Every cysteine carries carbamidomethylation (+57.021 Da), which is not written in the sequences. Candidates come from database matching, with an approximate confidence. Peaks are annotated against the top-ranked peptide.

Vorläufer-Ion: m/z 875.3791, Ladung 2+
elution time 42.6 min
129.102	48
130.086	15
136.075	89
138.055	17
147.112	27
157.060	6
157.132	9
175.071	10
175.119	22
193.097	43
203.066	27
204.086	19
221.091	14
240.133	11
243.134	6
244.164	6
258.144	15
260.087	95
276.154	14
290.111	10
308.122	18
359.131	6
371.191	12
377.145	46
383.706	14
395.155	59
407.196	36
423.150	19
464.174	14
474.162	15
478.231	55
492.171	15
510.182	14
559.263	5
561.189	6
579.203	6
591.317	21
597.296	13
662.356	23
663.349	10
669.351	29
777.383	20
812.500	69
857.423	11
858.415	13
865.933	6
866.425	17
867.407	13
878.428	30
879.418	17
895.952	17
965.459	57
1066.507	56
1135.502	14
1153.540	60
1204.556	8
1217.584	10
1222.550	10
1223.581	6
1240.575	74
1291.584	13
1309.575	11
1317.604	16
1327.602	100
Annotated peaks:
147.112,y1
276.154,y2
407.196,y3
478.231,y4
591.317,y5
662.356,y6
777.383,y7
878.428,y8
965.459,y9
1066.507,y10
1153.540,y11
1240.575,y12
1327.602,y13
203.066,b2
260.087,b3
423.150,b4
510.182,b5
129.102,y1-H2O
130.086,y1-NH3
258.144,y2-H2O
1222.550,y12-H2O
492.171,b5-H2O
579.203,b6-H2O
175.071,a2
395.155,a4
193.097,int. GY-CO
221.091,int. GY
290.111,int. GYS-H2O
308.122,int. GYS
371.191,int. DALA
136.075,immonium Y
Proposed peptide: SDGYSSSTSTDALAMEK
Conf.: very high
Runners-up: -
PTMs: none | Theoretical neutral mass: 1748.7411 Da | Precursor error: +1.5 ppm | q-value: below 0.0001 | Order not shown by the fragments: S1-D2

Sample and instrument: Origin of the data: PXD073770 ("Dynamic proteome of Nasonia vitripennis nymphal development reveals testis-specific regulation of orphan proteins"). Organism: Nasonia vitripennis. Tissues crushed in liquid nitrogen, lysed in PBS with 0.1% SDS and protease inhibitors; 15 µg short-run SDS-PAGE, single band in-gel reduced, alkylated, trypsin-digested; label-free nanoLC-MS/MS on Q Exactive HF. Digestion enzyme: trypsin. The instrument used was Q Exactive HF.